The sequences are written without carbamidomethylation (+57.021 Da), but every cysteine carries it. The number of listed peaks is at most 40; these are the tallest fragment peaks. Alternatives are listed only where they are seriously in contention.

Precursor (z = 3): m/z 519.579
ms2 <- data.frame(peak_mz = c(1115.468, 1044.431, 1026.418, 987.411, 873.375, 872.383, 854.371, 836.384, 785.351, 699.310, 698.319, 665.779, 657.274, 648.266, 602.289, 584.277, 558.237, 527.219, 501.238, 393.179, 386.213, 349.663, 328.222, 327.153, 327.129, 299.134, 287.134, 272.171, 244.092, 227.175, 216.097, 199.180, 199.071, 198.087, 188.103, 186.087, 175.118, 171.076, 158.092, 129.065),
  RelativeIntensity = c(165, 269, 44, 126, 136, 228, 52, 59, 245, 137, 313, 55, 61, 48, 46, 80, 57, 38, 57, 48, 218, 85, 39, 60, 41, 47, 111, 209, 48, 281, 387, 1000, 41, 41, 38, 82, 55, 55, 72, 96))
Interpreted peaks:
y1 +R	175.12
y2 +P	272.17
y3 +N	386.21
y4 +D	501.24
y5 +T(-h2o)	584.28
y6 +N	698.32
y6^2	349.66
y7 +S	785.35
y7^2	393.18
y8 +S	872.38
y9 +D	987.41
y10 +G	1044.43
y11 +A	1115.47
y11^2	558.24
y13^2 +TN	665.78
b2 +LI	227.18
b3 +T	328.22
y1-NH3	158.09
y8-H2O	854.37
y10-H2O	1026.42
y13-NH3^2	657.27
a2	199.18
int AG	129.07
int T(-h2o)D-CO	171.08
int NA	186.09
int TN-CO	188.10
int NT(-h2o)	198.09
int T(-h2o)D	199.07
int TN	216.10
int AGD	244.09
int TNA	287.13
int DNP	327.13
Rank 1: LITNAGDSSNT(-h2o)DNPR
Conf.: medium, 80%
Also possible: LITNAGDSS(-h2o)NTDNPR, very low, 5%
Positional isomers that this scan does not fully resolve.
Protein: Putative 2-alkenal reductase (NVIE_011300, A0A060HP70)
Position in protein: 41-55
Neutral mass: 1555.715 Da

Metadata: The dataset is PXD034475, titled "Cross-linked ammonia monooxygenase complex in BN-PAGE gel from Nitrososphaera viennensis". The sample originates from Nitrososphaera viennensis EN76. Conditions of this sample: strain: EN76; material: membrane protein complex (ammonia monooxygenase band); treatment: DSSO cross-linking; medium: freshwater medium with ammonium chloride and pyruvate, continuous culture; extract: DDM membrane extract, BN-PAGE band 7. The digest was prepared with trypsin. Mass spectrometer: Q Exactive HF. Fragmentation method: HCD.